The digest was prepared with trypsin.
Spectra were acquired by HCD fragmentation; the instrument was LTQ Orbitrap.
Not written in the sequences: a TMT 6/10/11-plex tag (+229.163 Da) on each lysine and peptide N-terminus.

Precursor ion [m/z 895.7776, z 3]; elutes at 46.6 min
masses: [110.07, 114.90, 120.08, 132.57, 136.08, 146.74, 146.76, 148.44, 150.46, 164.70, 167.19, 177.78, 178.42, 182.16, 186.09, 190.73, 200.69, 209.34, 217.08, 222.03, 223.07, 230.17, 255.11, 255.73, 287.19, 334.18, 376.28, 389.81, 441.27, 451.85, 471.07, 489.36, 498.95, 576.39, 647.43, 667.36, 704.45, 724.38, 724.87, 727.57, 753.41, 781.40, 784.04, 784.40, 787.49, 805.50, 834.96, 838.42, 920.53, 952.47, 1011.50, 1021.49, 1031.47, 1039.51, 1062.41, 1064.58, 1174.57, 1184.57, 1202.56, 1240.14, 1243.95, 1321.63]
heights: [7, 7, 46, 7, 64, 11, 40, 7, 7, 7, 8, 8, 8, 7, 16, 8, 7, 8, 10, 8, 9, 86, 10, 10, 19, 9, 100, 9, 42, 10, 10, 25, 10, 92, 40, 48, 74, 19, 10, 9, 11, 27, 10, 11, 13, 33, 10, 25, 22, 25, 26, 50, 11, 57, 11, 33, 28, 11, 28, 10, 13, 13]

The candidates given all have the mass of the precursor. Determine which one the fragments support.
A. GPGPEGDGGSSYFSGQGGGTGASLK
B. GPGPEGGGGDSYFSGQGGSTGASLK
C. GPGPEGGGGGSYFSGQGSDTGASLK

GPGPEGGGGGSYFSGQGSDTGASLK, choice C. Matched b and y ions stand at 10 for A, 12 for B and 17 for C.

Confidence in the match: near certain, 99%
Assignments: 120.08 immonium F, 136.08 immonium Y, 186.09 internal GQ, 217.08 internal DT, 230.17 tag ion, 287.19 b1, 376.28 y1, 441.27 b3, 489.36 y2, 576.39 y3, 647.43 y4, 667.36 b5, 704.45 y5, 724.38 b6, 753.41 a7, 781.40 b7, 787.49 y6-H2O, 805.50 y6, 838.42 b8, 920.53 y7, 952.47 b10, 1011.50 a11, 1021.49 b11-H2O, 1039.51 b11, 1064.58 y9, 1174.57 a12, 1202.56 b12